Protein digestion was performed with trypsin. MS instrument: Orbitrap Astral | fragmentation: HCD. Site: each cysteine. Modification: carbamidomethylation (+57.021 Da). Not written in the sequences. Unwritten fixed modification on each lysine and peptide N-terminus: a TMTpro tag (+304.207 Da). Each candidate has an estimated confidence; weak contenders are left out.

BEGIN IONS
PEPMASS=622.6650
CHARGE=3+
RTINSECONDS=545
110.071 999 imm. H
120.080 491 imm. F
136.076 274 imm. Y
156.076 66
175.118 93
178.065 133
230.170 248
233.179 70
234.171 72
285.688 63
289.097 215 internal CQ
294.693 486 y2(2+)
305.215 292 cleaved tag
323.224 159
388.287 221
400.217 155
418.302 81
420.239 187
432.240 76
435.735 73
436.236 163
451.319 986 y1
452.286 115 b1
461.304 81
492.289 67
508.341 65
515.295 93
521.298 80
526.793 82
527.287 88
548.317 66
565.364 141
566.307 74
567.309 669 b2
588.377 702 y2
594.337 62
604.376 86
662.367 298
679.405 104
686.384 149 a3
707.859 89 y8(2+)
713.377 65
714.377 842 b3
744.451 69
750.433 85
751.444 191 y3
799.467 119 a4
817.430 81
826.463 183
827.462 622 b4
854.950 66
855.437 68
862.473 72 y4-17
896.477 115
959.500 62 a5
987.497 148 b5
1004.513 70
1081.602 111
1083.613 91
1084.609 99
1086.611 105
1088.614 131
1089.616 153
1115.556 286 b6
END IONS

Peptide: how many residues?
It contains 9 residues.

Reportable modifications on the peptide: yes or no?
The answer is no.

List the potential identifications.
FDFLCQYHK
Conf.: 0.99